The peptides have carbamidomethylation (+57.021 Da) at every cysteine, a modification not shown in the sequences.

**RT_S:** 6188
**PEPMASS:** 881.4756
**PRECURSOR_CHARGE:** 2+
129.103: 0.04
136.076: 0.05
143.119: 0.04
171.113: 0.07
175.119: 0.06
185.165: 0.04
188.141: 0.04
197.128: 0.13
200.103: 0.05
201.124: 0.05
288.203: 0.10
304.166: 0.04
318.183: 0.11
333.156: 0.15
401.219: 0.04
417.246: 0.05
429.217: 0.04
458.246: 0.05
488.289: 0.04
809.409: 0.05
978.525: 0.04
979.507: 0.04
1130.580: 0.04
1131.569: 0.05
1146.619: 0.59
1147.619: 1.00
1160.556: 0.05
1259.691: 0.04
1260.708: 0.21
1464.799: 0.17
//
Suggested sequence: VAQGFLPAEFTLAELR [0.90]
Theoretical neutral mass: 1760.9461 Da
Precursor error: -5.4 ppm
Explained intensity: 37%
Bonds covered: 8 of 15
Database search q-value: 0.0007
Precursor neutral mass: 1760.937 Da
Order not fixed by the main ion series: V1-A2, Q3-F5, P7-A8, E9-L12
Labelled peaks: 143.119 a2, 171.113 b2, 175.119 y1, 288.203 y2, 318.183 internal GFL, 333.156 internal QGF, 417.246 y3, 488.289 y4, 978.525 y8, 1146.619 y10, 1259.691 y11

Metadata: Organism of origin: Microbacterium sp. The sample: strain: HG3. Cleavage enzyme: trypsin. The mass spectrometer was Q Exactive HF.